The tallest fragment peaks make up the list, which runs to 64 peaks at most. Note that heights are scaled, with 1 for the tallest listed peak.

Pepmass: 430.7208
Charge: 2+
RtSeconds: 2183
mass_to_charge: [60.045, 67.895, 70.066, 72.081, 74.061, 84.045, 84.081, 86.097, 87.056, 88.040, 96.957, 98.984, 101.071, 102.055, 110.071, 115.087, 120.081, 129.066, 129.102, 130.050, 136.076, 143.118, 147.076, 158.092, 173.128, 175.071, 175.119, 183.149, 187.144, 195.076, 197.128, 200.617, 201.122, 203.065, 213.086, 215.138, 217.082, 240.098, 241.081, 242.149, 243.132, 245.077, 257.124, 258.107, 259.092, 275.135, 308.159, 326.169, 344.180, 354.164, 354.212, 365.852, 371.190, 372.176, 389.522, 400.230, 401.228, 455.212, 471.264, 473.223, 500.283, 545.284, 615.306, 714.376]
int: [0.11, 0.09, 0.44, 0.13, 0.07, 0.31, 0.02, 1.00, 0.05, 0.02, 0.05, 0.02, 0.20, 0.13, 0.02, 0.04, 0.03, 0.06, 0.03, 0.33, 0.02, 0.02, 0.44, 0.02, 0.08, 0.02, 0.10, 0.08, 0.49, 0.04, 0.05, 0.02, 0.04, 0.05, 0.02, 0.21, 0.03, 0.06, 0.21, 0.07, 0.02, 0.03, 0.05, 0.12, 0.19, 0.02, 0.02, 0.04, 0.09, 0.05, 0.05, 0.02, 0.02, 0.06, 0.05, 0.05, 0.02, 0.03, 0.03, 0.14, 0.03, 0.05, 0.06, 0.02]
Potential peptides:
1. TIEELQQ, probability 98%
Elemental formula: C36H61N9O15; Calculated monoisotopic mass: 859.4287 Da; Share of listed intensity explained: 68%; Precursor neutral mass: 859.427 Da; Specificity: one end was not made by the enzyme; Order taken from the database: T1-I2
Peak identities:
* 74.061 = a1
* 84.045 = imm. E-H2O
* 86.097 = imm. L/I
* 101.071 = imm. Q
* 102.055 = imm. E
* 129.066 = y1-H2O
* 130.050 = y1-NH3
* 147.076 = y1
* 187.144 = a2
* 197.128 = b2-H2O
* 215.138 = b2
* 241.081 = internal EE-H2O
* 242.149 = internal LQ
* 243.132 = internal IE
* 257.124 = y2-H2O
* 258.107 = y2-NH3
* 259.092 = internal EE
* 275.135 = y2
* 326.169 = b3-H2O
* 344.180 = b3
* 354.164 = internal IEE-H2O
* 371.190 = y3-NH3
* 372.176 = internal IEE
* 455.212 = b4-H2O
* 473.223 = b4

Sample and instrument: The sample was sourced from Homo sapiens. Protein digestion was performed with trypsin. The mass spectrometer used was Q Exactive, with HCD as the fragmentation method.